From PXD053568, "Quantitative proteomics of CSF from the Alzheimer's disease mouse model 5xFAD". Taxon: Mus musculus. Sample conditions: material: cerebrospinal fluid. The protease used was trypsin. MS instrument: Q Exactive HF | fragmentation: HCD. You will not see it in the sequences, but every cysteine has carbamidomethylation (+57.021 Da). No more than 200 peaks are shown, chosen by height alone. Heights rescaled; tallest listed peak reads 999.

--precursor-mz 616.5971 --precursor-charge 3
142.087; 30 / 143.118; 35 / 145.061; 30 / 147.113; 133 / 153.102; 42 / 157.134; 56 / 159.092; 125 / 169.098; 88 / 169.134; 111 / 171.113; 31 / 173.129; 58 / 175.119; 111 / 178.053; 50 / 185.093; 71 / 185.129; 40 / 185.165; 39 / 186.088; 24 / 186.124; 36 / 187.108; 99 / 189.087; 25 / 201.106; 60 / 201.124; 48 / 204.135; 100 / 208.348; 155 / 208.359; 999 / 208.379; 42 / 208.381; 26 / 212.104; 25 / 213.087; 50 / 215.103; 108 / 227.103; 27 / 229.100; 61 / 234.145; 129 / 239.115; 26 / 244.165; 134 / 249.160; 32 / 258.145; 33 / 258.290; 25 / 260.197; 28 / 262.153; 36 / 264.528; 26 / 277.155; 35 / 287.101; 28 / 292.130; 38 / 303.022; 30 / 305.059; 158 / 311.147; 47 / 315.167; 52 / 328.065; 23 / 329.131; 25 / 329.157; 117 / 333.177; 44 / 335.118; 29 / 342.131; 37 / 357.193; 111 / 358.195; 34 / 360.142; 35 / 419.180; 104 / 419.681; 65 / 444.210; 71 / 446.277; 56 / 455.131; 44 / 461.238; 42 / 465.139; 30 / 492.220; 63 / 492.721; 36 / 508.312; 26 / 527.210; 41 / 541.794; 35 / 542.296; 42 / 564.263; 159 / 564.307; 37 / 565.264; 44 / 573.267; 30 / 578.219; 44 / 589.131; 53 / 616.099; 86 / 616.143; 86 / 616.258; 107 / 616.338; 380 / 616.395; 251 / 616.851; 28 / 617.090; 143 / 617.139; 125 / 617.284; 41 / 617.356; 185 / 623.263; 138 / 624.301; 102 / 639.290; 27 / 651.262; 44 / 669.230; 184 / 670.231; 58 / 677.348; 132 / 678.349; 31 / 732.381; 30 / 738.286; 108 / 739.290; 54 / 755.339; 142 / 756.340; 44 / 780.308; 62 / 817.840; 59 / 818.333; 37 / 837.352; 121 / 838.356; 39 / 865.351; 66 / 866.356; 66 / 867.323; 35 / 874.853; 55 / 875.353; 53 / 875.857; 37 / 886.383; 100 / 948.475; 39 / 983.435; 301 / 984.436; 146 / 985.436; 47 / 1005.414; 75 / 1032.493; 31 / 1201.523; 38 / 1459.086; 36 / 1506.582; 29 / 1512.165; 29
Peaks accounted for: 147.113 is y1, 204.135 is y2, 333.177 is y3, 461.238 is y4, 624.301 is y5, 755.339 is y6, 886.383 is y7, 983.435 is y8, 492.220 is y8++, 874.853 is y15++, 669.230 is b6, 865.351 is b8, 186.124 is y2-H2O, 187.108 is y2-NH3, 315.167 is y3-H2O, 444.210 is y4-NH3, 837.352 is a8, 360.142 is int. PMM, 651.262 is int. PMMYQ, 780.308 is int. PMMYQE, 492.721 is y8++ iso1, 670.231 is b6 iso1, 756.340 is y6 iso1, 838.356 is a8 iso1, 866.356 is b8 iso1, 875.353 is y15++ iso1, 875.857 is y15++ iso2, 984.436 is y8 iso1, 985.436 is y8 iso2
Hits:
- VDGQSCPVPMMYQEGK, carrying a sodium ion in place of a proton (+21.982 Da) at an undetermined site: fairly confident
From protein: Antithrombin-III (Serpinc1, P32261)
Precursor neutral mass: 1846.769 Da